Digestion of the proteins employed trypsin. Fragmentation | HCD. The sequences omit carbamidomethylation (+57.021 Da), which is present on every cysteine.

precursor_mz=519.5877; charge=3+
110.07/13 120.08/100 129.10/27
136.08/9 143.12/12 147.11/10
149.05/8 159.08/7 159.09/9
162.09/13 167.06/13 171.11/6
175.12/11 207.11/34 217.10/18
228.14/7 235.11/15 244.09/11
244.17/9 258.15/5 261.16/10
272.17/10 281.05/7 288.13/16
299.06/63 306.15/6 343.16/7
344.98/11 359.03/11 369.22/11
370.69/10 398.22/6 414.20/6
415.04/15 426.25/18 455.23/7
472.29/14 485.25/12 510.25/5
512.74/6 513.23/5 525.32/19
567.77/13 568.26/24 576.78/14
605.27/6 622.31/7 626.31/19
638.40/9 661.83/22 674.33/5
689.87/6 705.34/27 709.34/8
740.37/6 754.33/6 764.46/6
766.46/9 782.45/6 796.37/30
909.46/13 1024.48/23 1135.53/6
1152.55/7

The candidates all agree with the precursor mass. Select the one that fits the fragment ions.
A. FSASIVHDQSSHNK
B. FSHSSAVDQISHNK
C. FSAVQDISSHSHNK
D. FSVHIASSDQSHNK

Candidate C.

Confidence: 99%
Annotated peaks: 110.07 immonium H, 120.08 immonium F, 129.10 y1-H2O, 143.12 internal AV-CO, 147.11 y1, 159.08 internal SA, 171.11 internal AV, 207.11 a2, 217.10 b2-H2O, 228.14 internal VQ, 235.11 b2, 244.09 internal QD, 258.15 internal SAV, 261.16 y2, 288.13 b3-H2O, 306.15 b3, 343.16 internal VQD, 398.22 y3, 414.20 internal AVQD, 455.23 y8(2+), 485.25 y4, 512.74 y9(2+), 567.77 y10-H2O(2+), 568.26 y10-NH3(2+), 576.78 y10(2+), 622.31 y5, 626.31 y11(2+), 661.83 y12(2+), 705.34 y13(2+), 709.34 y6, 796.37 y7, 909.46 y8, 1024.48 y9, 1152.55 y10